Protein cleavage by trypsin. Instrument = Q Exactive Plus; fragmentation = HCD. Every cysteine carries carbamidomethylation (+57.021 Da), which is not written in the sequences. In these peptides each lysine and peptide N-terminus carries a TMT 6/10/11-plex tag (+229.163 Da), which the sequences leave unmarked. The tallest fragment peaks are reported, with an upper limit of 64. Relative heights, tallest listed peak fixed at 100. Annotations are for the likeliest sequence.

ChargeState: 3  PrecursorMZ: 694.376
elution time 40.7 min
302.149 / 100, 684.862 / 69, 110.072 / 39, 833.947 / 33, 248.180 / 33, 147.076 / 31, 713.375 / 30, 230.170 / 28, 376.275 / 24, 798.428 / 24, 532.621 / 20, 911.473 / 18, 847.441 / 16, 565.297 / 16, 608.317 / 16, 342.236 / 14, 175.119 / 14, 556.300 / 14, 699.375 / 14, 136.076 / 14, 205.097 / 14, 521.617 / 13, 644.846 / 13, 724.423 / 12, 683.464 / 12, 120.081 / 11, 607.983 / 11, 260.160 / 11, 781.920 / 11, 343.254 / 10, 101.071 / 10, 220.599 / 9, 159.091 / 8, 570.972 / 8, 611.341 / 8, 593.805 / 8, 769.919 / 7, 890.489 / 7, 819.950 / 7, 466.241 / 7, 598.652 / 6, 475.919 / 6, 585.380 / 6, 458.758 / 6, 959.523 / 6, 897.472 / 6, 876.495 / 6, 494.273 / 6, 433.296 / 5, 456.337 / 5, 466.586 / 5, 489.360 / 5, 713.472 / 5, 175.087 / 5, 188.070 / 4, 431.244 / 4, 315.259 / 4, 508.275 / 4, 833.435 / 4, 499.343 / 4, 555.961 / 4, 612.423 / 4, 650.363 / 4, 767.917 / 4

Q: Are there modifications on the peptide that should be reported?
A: No modifications to list.

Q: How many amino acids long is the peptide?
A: The peptide has 17 residues.

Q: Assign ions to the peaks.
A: {"205.097": "y1", "302.149": "y2", "499.343": "b3", "612.423": "b4", "713.472": "b5", "644.846": "b10++", "713.375": "b11++", "769.919": "b12++", "798.428": "b13++", "833.947": "b14++", "890.489": "b15++", "110.072": "imm H", "159.091": "imm W", "230.170": "intact tag"}

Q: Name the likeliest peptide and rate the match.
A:
1. GIVLTHGHEDHIGALPW (high)

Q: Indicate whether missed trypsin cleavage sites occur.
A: None.

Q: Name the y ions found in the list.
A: y1 and y2.

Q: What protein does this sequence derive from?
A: Ribonuclease J (rnj, A0ABX6NHR6), residues 67 to 83.

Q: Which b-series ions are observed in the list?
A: b3, b4, b5, b10, b11, b12, b13, b14 and b15.